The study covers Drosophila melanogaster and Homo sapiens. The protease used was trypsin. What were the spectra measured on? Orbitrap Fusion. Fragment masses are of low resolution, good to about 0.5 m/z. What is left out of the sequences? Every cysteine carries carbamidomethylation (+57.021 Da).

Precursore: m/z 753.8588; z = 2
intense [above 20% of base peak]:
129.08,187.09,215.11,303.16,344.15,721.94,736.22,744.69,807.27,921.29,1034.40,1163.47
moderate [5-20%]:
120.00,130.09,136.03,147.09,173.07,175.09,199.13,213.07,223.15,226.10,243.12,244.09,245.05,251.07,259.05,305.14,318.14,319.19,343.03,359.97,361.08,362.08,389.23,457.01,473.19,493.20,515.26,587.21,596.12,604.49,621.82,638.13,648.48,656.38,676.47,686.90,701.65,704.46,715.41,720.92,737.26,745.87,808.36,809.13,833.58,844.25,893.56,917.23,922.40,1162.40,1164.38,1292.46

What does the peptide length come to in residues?
Its length is 14 residues.

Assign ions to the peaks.
- 129.08: y1-H2O+
- 147.09: y1+
- 187.09: a2+
- 215.11: b2+
- 305.14: y3+
- 344.15: b3+
- 362.08: y4+
- 473.19: b4+
- 493.20: y5+
- 736.22: y7+
- 737.26: y7+ 13C
- 744.69: precursor-H2O++
- 807.27: y8+
- 808.36: y8+ 13C
- 921.29: y9+
- 922.40: y9+ 13C
- 1034.40: y10+
- 1163.47: y11+
- 1164.38: y11+ 13C
- 1292.46: y12+

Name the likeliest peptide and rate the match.
  TIEELNANEMGSAK (99%)

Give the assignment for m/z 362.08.
You are looking at y4+ at m/z 362.08, which corresponds to the last 4 residues (GSAK), charge 1+.

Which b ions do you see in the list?
b2, b3 and b4.

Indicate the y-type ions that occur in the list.
y1, y3, y4, y5, y7, y8, y9, y10, y11 and y12.